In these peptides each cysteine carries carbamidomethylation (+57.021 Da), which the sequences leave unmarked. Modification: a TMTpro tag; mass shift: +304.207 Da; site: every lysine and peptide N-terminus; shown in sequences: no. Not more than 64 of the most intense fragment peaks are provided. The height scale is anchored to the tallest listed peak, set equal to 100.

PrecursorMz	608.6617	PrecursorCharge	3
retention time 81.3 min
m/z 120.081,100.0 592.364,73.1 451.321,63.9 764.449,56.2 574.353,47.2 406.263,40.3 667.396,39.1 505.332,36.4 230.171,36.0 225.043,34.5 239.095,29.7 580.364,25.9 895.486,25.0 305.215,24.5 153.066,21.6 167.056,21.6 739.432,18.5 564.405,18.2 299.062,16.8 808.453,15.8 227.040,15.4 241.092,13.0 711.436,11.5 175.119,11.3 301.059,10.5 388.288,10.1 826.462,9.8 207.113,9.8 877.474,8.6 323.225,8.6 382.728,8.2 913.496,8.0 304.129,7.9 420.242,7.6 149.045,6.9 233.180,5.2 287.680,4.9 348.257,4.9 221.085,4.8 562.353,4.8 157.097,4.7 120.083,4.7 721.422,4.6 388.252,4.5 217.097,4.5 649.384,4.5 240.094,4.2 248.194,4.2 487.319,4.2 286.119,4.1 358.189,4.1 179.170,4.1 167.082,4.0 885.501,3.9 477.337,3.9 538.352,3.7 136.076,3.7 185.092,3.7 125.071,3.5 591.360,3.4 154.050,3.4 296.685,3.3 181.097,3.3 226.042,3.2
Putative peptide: TVSFSSM[Oxidation]PSEK
Match confidence: 0.99
Competing matches: -
Calculated mass: 1822.9632 Da
Precursor error: +0.0 ppm
Bonds covered: 10 of 10
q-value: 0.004
From protein: Inactive phospholipase C-like protein 1 (Plcl1, Q62688)
Observed mass: 1822.963 Da
Residues the ladder does not order: none
Fragment assignments:
imm F 120.08
b3+ 592.36
y1+ 451.32
y4+ 764.45
b3-H2O+ 574.35
b1+ 406.26
y3+ 667.40
b2+ 505.33
y2+ 580.36
b6-H2O+ 895.49
tag ion 305.22
b4+ 739.43
b5-H2O+ 808.45
a4+ 711.44
b5+ 826.46
y4++ 382.73
b6+ 913.50
y2-H2O+ 562.35
internal PS-CO 157.10
b4-H2O+ 721.42
y3-H2O+ 649.38
b2-H2O+ 487.32
internal PS-H2O 167.08
a6+ 885.50
a2+ 477.34
internal PS 185.09

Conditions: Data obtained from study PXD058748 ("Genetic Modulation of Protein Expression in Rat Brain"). This sample is of Rattus norvegicus origin. Sample conditions: material: whole brain. Peptides were produced with trypsin as the protease. Measured on Orbitrap Fusion (HCD).